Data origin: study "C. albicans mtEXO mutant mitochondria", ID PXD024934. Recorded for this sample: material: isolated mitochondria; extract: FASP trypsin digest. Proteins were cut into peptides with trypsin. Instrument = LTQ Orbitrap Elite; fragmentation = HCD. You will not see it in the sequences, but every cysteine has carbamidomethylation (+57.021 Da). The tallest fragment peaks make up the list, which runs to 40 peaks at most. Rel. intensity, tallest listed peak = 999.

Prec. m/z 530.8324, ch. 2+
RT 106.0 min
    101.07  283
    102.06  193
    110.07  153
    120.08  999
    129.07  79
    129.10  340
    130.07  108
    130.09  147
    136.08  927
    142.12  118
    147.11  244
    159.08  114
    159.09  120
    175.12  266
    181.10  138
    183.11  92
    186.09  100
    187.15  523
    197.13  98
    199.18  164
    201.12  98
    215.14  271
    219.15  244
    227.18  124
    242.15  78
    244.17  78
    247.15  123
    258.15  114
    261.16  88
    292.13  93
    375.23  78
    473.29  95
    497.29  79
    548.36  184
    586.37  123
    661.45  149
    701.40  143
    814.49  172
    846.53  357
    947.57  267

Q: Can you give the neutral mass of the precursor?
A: 1059.650 Da [(m/z − 1.00728) × 2].

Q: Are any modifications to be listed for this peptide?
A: No modification to report.

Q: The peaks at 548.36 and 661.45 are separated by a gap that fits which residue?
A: The residue mass of leucine or isoleucine (L/I) is 113.08, which matches the gap of 113.09.

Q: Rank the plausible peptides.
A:
1. ITGQLFLLR, 99%

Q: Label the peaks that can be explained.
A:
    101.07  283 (imm. Q)
    102.06  193 (?)
    110.07  153 (?)
    120.08  999 (imm. F)
    129.07  79 (?)
    129.10  340 (?)
    130.07  108 (?)
    130.09  147 (?)
    136.08  927 (?)
    142.12  118 (?)
    147.11  244 (?)
    159.08  114 (?)
    159.09  120 (?)
    175.12  266 (y_1)
    181.10  138 (?)
    183.11  92 (?)
    186.09  100 (?)
    187.15  523 (a_2)
    197.13  98 (b_2-18)
    199.18  164 (?)
    201.12  98 (?)
    215.14  271 (b_2)
    219.15  244 (?)
    227.18  124 (?)
    242.15  78 (?)
    244.17  78 (a_3)
    247.15  123 (?)
    258.15  114 (?)
    261.16  88 (?)
    292.13  93 (?)
    375.23  78 (?)
    473.29  95 (?)
    497.29  79 (?)
    548.36  184 (y_4)
    586.37  123 (?)
    661.45  149 (y_5)
    701.40  143 (?)
    814.49  172 (?)
    846.53  357 (y_7)
    947.57  267 (y_8)

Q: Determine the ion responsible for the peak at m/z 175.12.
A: At m/z 175.12: y_1, corresponding to the last residue (R), charge 1+.

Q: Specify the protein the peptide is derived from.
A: DUF155 domain-containing protein (CAALFM_C302290WA, A0A1D8PJF1), residues 277 to 285.

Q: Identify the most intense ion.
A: m/z 120.08 is identified as imm. F, representing the immonium ion of phenylalanine.